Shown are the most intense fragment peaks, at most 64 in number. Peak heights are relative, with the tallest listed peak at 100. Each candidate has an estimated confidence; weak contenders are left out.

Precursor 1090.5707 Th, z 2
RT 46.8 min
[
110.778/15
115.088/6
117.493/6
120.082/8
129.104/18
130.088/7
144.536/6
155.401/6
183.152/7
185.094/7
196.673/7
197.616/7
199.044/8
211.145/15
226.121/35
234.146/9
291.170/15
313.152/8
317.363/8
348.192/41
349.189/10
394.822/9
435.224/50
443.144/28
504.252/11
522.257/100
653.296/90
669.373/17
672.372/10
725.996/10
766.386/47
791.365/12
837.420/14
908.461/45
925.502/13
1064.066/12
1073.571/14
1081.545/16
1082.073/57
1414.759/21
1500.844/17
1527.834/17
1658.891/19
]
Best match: PQLSSRANAFSIAALMSSGGSK [99%]
Calculated monoisotopic mass: 2179.1056 Da; Mass error: +9.8 ppm; Taxon: Homo sapiens; Stretches of unproven order: P1-Q2, L3-R6, A7-A9, F10-I12, S21-K22
Labelled peaks: y_2 234.146, y_3 291.170, y_4 348.192, y_5 435.224, y_6 522.257, y_7 653.296, y_8 766.386, y_9 837.420, y_10 908.461, b_2 226.121, b_6 669.373, b_9 925.502, b_13++ 672.372, b_14 1414.759, b_15 1527.834, b_16 1658.891, y_1-H2O 129.104, y_1-NH3 130.088, y_6-H2O 504.252, p-NH3++ 1082.073, F immonium 120.082

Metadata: Sample: Homo sapiens. Digest: trypsin. Tandem mass spectra were obtained by HCD.